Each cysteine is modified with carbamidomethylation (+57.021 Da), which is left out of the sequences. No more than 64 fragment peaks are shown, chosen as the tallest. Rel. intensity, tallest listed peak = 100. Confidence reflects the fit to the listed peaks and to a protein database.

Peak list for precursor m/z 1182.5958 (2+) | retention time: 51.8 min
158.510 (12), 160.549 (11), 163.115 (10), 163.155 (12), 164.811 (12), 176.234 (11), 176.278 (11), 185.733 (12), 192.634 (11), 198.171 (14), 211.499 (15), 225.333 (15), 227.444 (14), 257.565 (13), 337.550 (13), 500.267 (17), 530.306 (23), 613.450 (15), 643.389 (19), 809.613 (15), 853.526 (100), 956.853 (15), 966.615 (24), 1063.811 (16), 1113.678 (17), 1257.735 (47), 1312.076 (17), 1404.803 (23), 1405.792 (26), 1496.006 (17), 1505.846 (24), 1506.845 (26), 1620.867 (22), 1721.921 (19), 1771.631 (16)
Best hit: GGYTTYTDTFGSFLPIIQNLR - 99%
Chemical formula: C109H162N26O33 | Theoretical neutral mass: 2363.1798 Da | Precursor mass error: -1.1 ppm | Explained intensity: 50% | Bonds covered: 10 of 20 | Taxon: Flavobacterium johnsoniae | Observed mass: 2363.177 Da | Termini: one end was not made by the enzyme | Stretches of unproven order: G1-Y6, G11-S12, P15-I16, Q18-R21
Fragment annotation:
530.306	y4+
643.389	y5+
853.526	y7+
966.615	y8+
1113.678	y9+
1257.735	y11+
1404.803	y12+
1505.846	y13+
1506.845	y13+ isotope
1620.867	y14+
1721.921	y15+

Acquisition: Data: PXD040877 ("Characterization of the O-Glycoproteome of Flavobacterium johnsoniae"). Organism: Flavobacterium johnsoniae UW101. Conditions of this sample: strain: UW101; extract: SDS-PAGE gel bands, trypsin digest. For digestion, trypsin was used. The mass spectrometer used for acquisition was Orbitrap Fusion Lumos.